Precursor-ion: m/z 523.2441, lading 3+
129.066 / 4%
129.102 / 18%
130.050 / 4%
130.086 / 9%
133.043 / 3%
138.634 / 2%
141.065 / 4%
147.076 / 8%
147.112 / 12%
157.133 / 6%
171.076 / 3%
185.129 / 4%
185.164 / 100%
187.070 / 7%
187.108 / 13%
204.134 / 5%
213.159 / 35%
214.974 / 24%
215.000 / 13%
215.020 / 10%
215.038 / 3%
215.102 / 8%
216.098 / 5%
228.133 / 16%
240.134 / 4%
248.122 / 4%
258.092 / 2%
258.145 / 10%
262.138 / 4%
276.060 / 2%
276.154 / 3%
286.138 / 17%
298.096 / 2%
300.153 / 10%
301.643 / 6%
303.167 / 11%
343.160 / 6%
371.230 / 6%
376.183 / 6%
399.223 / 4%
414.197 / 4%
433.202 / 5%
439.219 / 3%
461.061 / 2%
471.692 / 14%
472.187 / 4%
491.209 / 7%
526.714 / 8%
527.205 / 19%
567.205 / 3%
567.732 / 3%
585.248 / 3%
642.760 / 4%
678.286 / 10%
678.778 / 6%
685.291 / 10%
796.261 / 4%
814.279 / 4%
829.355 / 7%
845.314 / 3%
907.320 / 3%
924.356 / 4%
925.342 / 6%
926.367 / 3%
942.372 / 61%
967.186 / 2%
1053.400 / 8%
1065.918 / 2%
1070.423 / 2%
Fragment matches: a2 (185.164), y7 (942.372), b2 (213.159), y8-17^2+ (527.205), y1-18 (129.102), int. ADV (286.138), int. VQ (228.133), y7^2+ (471.692), int. DV-28 (187.108), y1 (147.112), y11^2+ (678.286), y5 (685.291), int. LAD (300.153), y1-17 (130.086), y8-17 (1053.400), int. DV (215.102), y8-18^2+ (526.714), int. AD (187.070), y4 (491.209), y7-17 (925.342), int. LA-28 (157.133), int. DVQ (343.160), y3 (376.183), a4 (371.230), int. ADVQ (414.197), y2 (262.138), int. PC[Carbamidomethyl]H[Carbamidomethyl]DND (796.261), b4 (399.223), y10^2+ (642.760), y7-18 (924.356), int. LA (185.129), y6 (845.314), immonium C(cam) (133.043), y9^2+ (585.248), int. PC[Carbamidomethyl] (258.092), y8 (1070.423)
Suggested sequence: VLADVQPC[Carbamidomethyl]H[Carbamidomethyl]DNDK (prob. 85%)
Elemental formula: C64H102N20O24S | Monoisotopic mass: 1566.7097 Da | Precursor error: +0.5 ppm | Matched intensity: 72% | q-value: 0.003 | From protein: Mucin-2 (Fcgbpl1, E9PVG8) | Residues: 2453-2465 | Taxon: Mus musculus | Neutral mass: 1566.710 Da

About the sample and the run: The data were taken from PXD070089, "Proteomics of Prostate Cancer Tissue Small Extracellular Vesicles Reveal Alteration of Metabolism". The sample originates from Mus musculus. The sample: material: prostate tissue small extracellular vesicles; extract: ultracentrifugation with iodixanol density cushion. The peptides result from digestion with trypsin. Mass spectrometer Q Exactive HF, fragmentation HCD.